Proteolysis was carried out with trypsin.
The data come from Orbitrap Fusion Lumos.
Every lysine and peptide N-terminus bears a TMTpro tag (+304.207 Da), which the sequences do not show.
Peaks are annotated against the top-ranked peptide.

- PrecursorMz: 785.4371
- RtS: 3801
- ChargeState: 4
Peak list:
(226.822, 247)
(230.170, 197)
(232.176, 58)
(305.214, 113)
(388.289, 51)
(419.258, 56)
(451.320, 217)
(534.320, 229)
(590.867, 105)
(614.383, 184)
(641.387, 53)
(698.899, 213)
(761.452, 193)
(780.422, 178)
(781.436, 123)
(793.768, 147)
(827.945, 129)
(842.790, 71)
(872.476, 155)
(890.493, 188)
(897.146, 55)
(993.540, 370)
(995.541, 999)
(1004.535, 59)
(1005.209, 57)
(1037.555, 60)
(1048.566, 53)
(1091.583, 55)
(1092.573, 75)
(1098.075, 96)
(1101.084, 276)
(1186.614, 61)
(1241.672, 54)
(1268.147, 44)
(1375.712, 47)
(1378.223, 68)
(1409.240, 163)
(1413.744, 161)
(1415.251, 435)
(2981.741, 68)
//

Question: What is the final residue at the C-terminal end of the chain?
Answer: Lysine, symbol K.

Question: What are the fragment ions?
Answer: y1 = 451.320; y2 = 614.383; y3 = 761.452; y4 = 890.493; y5 = 1004.535; b1 = 419.258; b4++ = 534.320; b5++ = 590.867; y4-H2O = 872.476; whole tag = 305.214

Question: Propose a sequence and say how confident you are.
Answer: NKSEIKDDEYNEFYK
P(correct): 90%

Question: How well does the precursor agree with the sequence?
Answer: The calculated value is m/z 785.4330, and the resulting error is +5.3 ppm.

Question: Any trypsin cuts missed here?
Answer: 2 (after K2 and K6).